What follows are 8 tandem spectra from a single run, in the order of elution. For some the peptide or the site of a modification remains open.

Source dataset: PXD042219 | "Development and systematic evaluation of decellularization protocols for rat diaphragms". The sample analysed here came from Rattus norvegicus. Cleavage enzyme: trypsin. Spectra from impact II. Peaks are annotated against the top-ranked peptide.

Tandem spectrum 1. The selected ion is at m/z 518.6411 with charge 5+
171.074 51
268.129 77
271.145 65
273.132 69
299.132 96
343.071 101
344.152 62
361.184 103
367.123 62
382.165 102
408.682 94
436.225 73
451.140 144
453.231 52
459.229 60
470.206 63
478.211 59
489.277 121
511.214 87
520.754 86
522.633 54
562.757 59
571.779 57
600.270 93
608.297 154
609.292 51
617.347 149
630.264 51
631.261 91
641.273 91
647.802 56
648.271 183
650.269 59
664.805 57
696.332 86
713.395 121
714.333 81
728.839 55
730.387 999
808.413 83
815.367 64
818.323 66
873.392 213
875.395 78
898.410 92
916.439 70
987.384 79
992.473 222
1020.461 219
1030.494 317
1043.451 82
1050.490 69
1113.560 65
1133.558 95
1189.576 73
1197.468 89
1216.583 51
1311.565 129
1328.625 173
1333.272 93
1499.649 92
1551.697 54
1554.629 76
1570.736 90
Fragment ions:
361.18,y3+
489.28,y4+
617.35,y6+
730.39,y7+
916.44,y9+
1030.49,y10+
608.30,y12++
1328.63,y13+
664.81,y13++
728.84,y15++
478.21,b5+
648.27,b7+
408.68,b9++
873.39,b10+
1020.46,b11+
344.15,y3-NH3+
1551.70,y16-H2O+
630.26,b7-H2O+
268.13,internal-GPP[Oxidation]
Peptide: GEHGPP[Oxidation]GPAGFP[Oxidation]GAP[Oxidation]GQNGEP[Oxidation]GAKGER (confidence 70%)

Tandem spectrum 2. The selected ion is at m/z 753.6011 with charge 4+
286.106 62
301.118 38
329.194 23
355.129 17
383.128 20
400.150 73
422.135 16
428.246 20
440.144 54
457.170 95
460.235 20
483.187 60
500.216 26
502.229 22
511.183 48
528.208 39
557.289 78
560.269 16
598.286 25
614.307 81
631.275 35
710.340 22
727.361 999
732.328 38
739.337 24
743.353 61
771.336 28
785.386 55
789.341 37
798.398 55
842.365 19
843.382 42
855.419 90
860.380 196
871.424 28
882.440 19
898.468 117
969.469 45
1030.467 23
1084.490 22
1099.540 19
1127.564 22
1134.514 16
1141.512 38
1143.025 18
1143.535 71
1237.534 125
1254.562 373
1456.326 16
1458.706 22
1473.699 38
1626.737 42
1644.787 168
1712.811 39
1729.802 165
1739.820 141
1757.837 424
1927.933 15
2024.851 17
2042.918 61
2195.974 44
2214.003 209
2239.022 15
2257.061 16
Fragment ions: no ion series assigned
Peptide: no peptide assigned

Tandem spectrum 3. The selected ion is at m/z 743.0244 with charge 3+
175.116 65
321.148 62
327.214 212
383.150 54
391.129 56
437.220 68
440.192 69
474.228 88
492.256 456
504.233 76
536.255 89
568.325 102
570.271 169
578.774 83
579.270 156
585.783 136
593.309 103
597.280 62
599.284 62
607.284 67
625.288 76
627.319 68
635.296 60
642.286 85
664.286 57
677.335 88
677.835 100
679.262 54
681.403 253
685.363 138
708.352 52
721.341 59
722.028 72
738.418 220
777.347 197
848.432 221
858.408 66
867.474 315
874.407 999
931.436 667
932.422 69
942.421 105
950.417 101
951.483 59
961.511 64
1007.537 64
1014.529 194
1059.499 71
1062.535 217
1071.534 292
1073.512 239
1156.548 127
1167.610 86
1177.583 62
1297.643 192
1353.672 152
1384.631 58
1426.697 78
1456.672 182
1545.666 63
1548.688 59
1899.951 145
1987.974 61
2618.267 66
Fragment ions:
175.12,y1+
492.26,y4+
607.28,y5+
777.35,y7+
874.41,y8+
931.44,y9+
1059.50,y10+
1156.55,y11+
578.77,y11++
327.21,b3+
568.33,b6+
681.40,b7+
738.42,b8+
867.47,b9+
1071.53,b11+
1353.67,b14+
677.34,b14++
942.42,y19-NH3++
391.13,internal-GEM[Oxidation]G
677.84,b14++ 13C
Peptide: RGLP[Oxidation]GALGEM[Oxidation]GPQGPP[Oxidation]GDP[Oxidation]GFR (confidence 70%)

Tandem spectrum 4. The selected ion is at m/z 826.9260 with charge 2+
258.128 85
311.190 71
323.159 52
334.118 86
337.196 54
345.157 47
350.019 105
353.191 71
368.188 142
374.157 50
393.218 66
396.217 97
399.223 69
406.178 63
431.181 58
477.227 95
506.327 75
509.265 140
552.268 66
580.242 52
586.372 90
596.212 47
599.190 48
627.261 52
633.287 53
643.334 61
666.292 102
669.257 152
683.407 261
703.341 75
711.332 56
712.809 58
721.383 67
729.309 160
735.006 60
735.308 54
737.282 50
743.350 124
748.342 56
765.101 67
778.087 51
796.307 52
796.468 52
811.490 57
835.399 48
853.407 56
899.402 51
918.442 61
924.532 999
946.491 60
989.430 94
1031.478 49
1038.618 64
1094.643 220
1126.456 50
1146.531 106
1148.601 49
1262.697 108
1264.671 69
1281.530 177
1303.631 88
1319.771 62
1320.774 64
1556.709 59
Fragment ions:
586.37,y6+
683.41,y7+
811.49,y9+
924.53,y10+
1094.64,y12+
1262.70,y14+
1319.77,y15+
729.31,b8+
899.40,b10+
711.33,b8-H2O+
835.40,b10-CH4SO+
1320.77,y15+ 13C
Peptide: GEM[Oxidation]GPAGIP[Oxidation]GAPGLLGAR (confidence 25%) or GEMGP[Oxidation]AGIP[Oxidation]GAPGLLGAR (confidence 10%)

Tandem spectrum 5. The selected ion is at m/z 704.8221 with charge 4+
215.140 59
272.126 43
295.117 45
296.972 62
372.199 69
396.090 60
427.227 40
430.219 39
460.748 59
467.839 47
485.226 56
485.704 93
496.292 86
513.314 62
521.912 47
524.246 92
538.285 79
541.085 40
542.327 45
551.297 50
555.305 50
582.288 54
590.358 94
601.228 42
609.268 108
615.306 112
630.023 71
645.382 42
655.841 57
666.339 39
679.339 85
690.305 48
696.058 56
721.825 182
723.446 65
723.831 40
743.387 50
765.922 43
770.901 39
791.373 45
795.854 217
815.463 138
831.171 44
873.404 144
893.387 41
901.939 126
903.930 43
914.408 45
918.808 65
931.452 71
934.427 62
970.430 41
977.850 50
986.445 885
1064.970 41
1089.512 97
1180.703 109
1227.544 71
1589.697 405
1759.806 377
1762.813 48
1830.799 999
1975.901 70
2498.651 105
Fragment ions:
873.40,y9+
986.45,y10+
1227.54,y13+
893.39,b9+
609.27,b13++
721.83,b16++
1589.70,b17+
1759.81,b19+
1830.80,b20+
1064.97,b23++
485.23,y10-NH3++
791.37,y17-H2O++
Peptide: GGP[Oxidation]GERGEHGPP[Oxidation]GPAGFP[Oxidation]GAP[Oxidation]GQNGEP[Oxidation]GAK (confidence 35%)

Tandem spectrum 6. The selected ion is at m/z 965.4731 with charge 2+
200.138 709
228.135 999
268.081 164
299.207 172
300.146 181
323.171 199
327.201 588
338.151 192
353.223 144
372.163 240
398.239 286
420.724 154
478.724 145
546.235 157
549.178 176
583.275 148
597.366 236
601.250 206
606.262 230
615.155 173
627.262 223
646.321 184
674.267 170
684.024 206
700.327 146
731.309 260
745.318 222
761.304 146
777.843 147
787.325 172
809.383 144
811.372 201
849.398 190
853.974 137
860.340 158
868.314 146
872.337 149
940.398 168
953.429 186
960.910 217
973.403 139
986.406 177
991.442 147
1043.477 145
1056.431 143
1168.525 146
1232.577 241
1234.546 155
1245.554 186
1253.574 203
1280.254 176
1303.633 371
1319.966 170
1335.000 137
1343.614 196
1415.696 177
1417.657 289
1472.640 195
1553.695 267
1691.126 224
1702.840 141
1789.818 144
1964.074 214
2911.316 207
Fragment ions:
991.44,y8+
1232.58,y11+
1303.63,y12+
1417.66,y13+
1702.84,y15+
228.14,b2+
327.20,b3+
700.33,y13-H2O++
809.38,b8-NH3+
1553.70,b14-NH3+
200.14,a2+
299.21,a3+
Peptide: NLVWNAGALHYSDEVEI (confidence 80%)

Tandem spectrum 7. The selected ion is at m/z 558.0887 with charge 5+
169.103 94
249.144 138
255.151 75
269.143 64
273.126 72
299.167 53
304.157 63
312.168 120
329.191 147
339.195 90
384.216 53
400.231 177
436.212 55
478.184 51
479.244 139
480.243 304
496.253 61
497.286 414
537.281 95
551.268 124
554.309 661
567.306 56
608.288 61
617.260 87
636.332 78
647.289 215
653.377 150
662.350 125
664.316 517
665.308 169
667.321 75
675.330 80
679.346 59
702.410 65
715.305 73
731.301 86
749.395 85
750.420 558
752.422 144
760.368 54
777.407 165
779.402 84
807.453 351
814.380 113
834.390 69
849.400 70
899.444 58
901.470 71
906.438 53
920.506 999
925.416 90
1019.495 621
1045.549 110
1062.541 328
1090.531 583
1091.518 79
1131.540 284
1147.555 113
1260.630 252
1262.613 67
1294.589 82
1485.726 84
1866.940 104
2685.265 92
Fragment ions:
329.19,y3+
400.23,y4+
497.29,y5+
249.14,y5++
554.31,y6+
653.38,y7+
750.42,y8+
807.45,y9+
920.51,y10+
1485.73,y16+
479.24,b5+
304.16,b6++
664.32,b7+
777.41,b8+
1866.94,b20+
255.15,y2-NH3+
312.17,y3-NH3+
537.28,y6-NH3+
269.14,y6-NH3++
647.29,b7-NH3+
760.37,b8-NH3+
Peptide: GHNGLQGLP[Oxidation]GLAGLHGDQGAP[Oxidation]GPVGPAGPR (confidence 35%)

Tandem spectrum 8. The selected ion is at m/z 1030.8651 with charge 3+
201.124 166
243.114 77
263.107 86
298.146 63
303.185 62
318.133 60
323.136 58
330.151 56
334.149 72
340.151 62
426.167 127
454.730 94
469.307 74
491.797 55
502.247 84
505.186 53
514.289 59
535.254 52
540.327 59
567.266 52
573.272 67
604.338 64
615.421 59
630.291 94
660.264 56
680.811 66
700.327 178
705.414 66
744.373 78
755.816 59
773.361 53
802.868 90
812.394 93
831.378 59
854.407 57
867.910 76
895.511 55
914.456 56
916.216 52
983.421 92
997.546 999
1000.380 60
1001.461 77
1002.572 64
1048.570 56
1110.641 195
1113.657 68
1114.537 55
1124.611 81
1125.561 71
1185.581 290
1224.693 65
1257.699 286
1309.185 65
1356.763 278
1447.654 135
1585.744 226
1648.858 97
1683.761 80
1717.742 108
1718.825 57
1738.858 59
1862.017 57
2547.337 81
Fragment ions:
997.55,y9+
1110.64,y10+
1257.70,y11+
1356.76,y12+
1001.46,b9+
1114.54,b10+
1185.58,b11+
1447.65,b13+
867.91,b16++
983.42,b9-H2O+
Peptide: AADEDELKEIAFDSSLVFIPAEFRPAPL (confidence 90%)